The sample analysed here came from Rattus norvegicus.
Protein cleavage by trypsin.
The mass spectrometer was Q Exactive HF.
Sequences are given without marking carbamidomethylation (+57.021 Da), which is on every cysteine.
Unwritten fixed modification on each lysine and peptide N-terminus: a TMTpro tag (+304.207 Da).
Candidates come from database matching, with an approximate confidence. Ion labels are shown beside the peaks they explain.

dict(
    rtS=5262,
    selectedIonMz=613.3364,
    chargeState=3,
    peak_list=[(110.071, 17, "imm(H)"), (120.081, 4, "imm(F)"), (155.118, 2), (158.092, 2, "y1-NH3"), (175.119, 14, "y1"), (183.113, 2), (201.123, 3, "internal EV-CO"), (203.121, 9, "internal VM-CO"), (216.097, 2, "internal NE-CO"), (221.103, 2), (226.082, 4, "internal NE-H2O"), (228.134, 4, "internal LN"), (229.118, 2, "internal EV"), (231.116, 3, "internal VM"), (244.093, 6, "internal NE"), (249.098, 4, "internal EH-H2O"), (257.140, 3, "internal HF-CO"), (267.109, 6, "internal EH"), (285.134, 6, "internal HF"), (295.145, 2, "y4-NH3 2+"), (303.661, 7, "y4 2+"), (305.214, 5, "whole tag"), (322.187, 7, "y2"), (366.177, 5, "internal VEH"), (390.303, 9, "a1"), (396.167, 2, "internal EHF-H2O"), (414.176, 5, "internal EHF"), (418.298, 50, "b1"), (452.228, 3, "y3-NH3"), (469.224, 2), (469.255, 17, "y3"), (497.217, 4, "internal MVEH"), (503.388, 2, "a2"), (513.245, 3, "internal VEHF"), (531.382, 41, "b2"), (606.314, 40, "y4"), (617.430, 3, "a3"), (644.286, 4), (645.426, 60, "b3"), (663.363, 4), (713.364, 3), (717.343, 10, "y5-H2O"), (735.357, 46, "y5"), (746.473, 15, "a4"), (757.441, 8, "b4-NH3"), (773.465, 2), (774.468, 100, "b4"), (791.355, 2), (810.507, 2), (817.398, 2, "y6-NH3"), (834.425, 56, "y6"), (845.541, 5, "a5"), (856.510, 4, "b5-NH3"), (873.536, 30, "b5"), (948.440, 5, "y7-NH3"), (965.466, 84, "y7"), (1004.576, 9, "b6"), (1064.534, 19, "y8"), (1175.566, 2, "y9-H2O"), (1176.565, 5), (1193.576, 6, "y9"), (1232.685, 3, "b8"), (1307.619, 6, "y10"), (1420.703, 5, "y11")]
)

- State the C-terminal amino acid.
  R = arginine.

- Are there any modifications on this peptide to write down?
  No reportable modification.

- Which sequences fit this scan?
  LLNEVMVEHFFR (99%)

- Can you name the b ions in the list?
  b1, b2, b3, b4, b5, b6 and b8.

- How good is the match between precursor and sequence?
  The error is -0.4 ppm relative to the theoretical m/z of 613.3366.

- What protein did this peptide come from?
  Required for meiotic nuclear division 5 homolog A (Rmnd5a, A0ABK0M194), residues 117 to 128.

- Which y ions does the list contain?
  y1, y2, y3, y4, y5, y6, y7, y8, y9, y10 and y11.